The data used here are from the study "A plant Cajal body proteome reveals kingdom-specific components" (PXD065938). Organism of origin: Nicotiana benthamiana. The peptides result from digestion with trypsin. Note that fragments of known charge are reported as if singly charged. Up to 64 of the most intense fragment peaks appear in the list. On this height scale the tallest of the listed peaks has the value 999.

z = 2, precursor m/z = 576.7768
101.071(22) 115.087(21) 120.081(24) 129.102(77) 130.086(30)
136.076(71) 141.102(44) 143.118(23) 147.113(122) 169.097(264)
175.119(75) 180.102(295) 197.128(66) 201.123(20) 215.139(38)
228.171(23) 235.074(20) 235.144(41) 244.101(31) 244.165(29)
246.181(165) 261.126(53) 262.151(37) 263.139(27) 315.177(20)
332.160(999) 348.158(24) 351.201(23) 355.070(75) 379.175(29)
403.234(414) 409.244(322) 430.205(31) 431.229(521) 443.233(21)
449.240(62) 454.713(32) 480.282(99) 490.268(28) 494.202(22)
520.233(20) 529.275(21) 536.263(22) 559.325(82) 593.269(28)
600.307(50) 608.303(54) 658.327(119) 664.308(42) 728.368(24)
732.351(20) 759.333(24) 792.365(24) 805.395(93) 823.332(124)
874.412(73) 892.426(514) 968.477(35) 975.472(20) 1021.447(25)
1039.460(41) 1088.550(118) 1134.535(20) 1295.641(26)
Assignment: IM(ox)SFSQNGPR
Probability: 0.99
Modified residues: oxidation on M2
Chemical formula: C48H77N15O16S
Precursor mass error: -0.3 ppm
Share of listed intensity explained: 28%
Bond coverage: 6 of 9
Residues the ladder does not order: S5-Q6, N7-P9
Marked peaks: 101.071 immonium Q; 120.081 immonium F; 175.119 y1; 197.128 b2-CH4SO; 261.126 b2; 348.158 b3; 431.229 b4-CH4SO; 443.233 y4; 520.233 y9^2; 658.327 y6; 805.395 y7; 874.412 y8-H2O; 892.426 y8; 1021.447 y9-H2O; 1039.460 y9